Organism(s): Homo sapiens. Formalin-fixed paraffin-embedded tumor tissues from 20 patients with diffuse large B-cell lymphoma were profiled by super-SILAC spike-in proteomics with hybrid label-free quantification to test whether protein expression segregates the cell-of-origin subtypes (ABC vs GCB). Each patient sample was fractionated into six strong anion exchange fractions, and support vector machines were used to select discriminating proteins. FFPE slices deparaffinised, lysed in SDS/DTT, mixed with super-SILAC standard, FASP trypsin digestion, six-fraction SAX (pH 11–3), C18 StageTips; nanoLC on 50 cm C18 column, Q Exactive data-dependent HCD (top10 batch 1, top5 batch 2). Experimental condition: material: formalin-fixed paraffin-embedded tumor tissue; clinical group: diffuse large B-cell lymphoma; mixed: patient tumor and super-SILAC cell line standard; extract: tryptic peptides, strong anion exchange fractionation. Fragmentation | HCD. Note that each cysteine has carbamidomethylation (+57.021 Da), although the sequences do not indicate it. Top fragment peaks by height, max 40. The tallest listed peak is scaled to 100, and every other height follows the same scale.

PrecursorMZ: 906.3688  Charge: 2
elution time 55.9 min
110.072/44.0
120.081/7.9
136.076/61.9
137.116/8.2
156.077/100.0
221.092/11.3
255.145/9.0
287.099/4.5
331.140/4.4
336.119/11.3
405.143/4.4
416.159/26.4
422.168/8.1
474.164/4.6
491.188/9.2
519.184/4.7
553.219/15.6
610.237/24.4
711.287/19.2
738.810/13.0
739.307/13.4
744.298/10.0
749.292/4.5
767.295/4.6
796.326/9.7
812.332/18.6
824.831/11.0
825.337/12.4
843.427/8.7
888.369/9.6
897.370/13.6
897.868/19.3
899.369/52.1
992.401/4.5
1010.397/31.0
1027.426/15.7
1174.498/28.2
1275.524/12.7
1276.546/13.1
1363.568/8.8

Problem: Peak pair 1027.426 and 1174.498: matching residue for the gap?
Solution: The residue mass of phenylalanine (F) is 147.068, which matches the gap of 147.072.

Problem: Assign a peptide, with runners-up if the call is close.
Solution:
1) YGDGGSTFQ[Deamidated]STTGHCVH | 99%

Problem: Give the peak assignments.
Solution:
y1: 156.08
immonium Y: 136.08
immonium H: 110.07
y9-NH3: 1010.40
y10: 1174.50
p-H2O^2 M+1: 897.87
y9: 1027.43
p-H2O^2: 897.37
y14^2 M+1: 739.31
y14^2: 738.81
y16^2 M+1: 825.34
b2: 221.09
b3: 336.12
y16^2: 824.83
y15^2: 796.33
y2: 255.15
immonium F: 120.08
b6-H2O: 519.18
b8-H2O: 767.30
int. GDGG: 287.10

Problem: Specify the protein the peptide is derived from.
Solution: Heterogeneous nuclear ribonucleoprotein H (HNRNPH1, P31943), residues 276 to 292.